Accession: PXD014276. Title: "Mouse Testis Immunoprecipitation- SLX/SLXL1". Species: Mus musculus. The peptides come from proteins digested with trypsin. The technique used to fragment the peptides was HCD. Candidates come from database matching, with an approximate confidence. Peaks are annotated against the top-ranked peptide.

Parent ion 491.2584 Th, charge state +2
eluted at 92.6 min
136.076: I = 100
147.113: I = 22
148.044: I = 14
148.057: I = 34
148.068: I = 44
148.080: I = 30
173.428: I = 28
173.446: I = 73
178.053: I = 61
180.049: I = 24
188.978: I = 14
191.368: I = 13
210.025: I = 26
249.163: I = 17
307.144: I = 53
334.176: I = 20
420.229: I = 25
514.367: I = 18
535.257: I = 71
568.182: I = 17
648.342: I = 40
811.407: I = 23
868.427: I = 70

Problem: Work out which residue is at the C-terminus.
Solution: K (lysine).

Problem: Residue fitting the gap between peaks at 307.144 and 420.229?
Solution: A gap of 113.085 fits leucine or isoleucine (L/I), residue mass 113.084.

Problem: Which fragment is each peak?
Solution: {"immonium Y": 136.076, "y1": 147.113, "y2": 307.144, "b3": 334.176, "y3": 420.229, "y4": 535.257, "y5": 648.342, "y6": 811.407, "y7": 868.427}

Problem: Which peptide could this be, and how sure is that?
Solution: LGYLDLC[Carbamidomethyl]K (0.99)

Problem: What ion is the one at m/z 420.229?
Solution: The peak at m/z 420.229 belongs to y3, i.e. the last 3 residues (LCK), charge 1+.

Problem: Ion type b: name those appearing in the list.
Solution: b3.

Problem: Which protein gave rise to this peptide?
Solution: Protein phosphatase Slingshot homolog 2 (Ssh2, Q5SW75), residues 1263 to 1270.

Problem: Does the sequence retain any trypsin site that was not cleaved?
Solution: No site was missed.